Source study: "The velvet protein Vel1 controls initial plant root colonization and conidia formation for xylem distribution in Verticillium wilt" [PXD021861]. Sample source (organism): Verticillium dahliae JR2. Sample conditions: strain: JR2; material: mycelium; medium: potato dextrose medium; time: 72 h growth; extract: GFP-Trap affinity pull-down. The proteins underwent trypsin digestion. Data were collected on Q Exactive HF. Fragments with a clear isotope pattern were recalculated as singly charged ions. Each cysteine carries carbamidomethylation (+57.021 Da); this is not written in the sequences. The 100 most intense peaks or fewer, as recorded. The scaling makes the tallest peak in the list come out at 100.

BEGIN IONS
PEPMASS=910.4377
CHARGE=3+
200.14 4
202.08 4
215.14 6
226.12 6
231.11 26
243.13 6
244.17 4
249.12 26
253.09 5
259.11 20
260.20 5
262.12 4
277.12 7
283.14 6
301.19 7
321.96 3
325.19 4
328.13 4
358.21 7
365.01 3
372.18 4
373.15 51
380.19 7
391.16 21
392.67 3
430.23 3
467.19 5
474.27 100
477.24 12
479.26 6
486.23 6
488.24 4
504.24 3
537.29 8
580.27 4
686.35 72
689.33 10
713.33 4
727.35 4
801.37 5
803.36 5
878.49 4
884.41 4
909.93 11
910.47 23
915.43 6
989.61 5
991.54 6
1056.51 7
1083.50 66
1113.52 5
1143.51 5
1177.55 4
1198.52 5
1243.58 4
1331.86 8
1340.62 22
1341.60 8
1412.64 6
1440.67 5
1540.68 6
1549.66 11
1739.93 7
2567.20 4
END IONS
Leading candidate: EFNLSETVFLHDVDPANDPDPTTR, 90%
Elemental formula: C119H177N31O43 | Theoretical neutral mass: 2728.2617 Da | Precursor error: +10.8 ppm | Share of listed intensity explained: 60% | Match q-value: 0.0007
Annotated peaks: 249.12: a2; 253.09: internal HD; 259.11: b2-H2O; 262.12: internal FN; 277.12: b2; 283.14: internal PAN; 373.15: b3-H2O; 391.16: b3; 467.19: internal HDVD; 474.27: y4; 486.23: b4-H2O; 504.24: b4; 686.35: y6; 801.37: y7; 803.36: b7-H2O; 915.43: y8; 1083.50: y10; 1113.52: y20++; 1198.52: y11; 1412.64: y13; 1549.66: y14